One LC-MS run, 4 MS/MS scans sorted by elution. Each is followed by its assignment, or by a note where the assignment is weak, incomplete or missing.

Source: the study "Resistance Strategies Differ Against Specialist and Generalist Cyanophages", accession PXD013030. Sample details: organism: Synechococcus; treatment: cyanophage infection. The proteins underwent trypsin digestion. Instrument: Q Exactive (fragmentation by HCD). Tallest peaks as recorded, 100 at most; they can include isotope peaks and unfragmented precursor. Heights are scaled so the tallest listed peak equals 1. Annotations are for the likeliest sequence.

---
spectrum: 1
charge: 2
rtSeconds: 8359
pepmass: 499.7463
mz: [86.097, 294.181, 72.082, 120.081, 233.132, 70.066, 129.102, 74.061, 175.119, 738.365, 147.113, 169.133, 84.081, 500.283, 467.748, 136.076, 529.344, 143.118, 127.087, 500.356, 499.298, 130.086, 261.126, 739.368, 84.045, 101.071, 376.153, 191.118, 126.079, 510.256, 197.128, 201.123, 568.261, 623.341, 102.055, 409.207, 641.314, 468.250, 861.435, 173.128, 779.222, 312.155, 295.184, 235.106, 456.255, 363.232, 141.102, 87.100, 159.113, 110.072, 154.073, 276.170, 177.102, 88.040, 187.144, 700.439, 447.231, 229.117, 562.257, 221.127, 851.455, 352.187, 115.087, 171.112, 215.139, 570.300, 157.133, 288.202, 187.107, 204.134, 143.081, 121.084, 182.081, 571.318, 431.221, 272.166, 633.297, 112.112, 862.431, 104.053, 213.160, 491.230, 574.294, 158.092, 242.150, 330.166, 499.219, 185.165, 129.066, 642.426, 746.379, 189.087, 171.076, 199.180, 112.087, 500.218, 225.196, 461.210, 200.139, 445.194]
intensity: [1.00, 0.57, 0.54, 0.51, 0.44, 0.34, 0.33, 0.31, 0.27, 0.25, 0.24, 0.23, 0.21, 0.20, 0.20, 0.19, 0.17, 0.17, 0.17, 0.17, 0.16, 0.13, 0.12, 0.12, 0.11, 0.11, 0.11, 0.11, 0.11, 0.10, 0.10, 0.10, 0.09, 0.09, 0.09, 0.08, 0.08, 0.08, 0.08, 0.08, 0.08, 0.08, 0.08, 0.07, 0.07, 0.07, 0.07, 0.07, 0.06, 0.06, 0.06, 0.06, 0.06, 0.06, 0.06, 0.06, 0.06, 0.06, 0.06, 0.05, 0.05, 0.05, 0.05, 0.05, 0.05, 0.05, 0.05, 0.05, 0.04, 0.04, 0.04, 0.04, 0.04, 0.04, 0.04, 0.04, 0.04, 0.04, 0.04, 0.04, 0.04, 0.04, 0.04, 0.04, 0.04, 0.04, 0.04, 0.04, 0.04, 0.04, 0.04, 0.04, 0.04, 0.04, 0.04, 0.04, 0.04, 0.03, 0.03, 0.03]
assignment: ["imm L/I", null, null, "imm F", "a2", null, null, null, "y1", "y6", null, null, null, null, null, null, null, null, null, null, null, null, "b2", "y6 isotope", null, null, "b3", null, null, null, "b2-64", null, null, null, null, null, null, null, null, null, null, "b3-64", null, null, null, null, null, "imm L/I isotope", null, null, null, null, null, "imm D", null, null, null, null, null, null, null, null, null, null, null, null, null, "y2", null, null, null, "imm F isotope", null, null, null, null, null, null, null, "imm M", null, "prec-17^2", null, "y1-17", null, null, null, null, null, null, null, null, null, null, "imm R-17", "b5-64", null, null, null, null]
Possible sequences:
1) M[+15.9949]LDMGFIR	low, 40%

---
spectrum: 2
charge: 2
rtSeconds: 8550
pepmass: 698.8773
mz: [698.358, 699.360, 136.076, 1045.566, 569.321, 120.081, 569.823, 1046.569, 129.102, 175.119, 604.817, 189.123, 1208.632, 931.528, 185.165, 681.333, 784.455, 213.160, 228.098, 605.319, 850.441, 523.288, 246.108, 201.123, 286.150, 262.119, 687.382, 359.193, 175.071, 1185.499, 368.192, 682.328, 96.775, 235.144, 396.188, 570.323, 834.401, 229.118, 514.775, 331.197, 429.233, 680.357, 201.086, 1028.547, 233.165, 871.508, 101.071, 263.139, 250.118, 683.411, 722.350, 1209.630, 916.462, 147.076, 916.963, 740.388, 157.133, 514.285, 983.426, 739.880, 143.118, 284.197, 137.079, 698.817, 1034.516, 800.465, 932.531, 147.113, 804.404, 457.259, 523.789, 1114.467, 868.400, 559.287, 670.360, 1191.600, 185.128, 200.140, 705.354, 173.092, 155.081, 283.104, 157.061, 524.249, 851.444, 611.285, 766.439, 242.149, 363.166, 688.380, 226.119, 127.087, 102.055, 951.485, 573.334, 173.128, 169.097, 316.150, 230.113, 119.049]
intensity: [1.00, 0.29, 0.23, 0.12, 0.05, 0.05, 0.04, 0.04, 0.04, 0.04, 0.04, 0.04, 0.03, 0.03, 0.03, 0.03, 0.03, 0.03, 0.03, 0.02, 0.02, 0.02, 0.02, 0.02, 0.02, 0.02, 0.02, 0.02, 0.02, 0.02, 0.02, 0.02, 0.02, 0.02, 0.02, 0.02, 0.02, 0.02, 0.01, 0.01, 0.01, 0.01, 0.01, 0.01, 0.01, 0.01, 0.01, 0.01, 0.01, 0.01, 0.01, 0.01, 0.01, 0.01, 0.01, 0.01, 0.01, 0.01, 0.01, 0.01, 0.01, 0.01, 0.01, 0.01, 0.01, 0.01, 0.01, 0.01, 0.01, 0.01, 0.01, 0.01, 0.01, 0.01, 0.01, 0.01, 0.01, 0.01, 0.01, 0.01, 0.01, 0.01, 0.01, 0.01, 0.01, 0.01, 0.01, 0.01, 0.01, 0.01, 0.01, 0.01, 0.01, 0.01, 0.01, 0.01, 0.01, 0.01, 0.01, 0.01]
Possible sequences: unassigned

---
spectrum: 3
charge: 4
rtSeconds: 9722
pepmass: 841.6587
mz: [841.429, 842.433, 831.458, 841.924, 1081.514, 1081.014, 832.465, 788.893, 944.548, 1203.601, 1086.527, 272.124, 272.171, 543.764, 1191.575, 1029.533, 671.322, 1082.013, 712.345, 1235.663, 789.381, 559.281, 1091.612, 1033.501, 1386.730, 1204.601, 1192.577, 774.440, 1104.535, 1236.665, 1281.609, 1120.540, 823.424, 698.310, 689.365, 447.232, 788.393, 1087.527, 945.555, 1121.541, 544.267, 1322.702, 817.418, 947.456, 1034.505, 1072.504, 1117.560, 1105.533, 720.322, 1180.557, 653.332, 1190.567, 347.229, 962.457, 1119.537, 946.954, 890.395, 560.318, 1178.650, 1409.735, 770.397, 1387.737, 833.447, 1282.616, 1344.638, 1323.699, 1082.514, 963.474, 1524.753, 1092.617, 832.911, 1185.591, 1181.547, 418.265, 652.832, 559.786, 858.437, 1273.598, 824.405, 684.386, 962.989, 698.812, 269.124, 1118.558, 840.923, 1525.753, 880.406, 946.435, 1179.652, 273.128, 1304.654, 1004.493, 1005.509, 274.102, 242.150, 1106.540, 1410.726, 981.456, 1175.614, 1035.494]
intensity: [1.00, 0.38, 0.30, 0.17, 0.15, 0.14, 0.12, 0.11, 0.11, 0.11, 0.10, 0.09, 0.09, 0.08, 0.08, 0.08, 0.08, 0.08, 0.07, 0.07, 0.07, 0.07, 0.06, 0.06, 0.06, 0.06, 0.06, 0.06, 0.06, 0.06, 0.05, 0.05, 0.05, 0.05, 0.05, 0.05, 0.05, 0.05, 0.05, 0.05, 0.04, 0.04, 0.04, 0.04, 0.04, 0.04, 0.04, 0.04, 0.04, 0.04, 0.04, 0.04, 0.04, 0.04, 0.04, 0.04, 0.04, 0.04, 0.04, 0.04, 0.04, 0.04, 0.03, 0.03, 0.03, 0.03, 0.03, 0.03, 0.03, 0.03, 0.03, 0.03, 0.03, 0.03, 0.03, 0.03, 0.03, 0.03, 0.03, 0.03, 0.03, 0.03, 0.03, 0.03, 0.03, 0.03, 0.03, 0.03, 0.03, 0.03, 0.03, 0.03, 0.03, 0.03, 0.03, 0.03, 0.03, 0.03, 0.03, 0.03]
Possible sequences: no reliable match

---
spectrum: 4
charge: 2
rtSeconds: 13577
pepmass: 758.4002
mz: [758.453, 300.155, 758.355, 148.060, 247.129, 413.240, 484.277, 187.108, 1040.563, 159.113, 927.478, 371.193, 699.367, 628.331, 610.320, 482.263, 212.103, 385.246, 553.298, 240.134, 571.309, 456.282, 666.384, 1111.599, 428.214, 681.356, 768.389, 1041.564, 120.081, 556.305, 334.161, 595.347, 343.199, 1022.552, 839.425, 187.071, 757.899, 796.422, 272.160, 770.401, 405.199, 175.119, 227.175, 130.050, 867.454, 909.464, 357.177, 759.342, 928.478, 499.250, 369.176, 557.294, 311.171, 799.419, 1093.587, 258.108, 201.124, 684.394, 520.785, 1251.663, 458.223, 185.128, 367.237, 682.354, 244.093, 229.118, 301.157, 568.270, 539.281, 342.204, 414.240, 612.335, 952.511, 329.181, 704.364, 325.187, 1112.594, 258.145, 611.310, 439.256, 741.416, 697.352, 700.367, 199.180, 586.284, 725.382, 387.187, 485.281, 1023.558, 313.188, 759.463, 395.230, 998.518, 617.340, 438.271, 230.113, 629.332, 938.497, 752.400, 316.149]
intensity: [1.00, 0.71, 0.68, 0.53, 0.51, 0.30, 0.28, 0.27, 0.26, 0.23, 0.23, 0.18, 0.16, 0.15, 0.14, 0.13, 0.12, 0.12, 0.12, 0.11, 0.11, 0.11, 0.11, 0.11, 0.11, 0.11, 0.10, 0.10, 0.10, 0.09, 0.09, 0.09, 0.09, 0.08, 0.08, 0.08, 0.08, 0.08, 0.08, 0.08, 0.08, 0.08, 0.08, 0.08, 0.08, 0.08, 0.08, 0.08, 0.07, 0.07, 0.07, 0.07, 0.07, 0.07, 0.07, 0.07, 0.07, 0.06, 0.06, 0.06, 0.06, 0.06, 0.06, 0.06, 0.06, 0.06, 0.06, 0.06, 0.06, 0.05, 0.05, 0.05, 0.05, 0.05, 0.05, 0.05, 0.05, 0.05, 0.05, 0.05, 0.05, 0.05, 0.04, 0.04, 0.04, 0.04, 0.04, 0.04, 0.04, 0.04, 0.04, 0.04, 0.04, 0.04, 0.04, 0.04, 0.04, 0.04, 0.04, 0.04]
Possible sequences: unassigned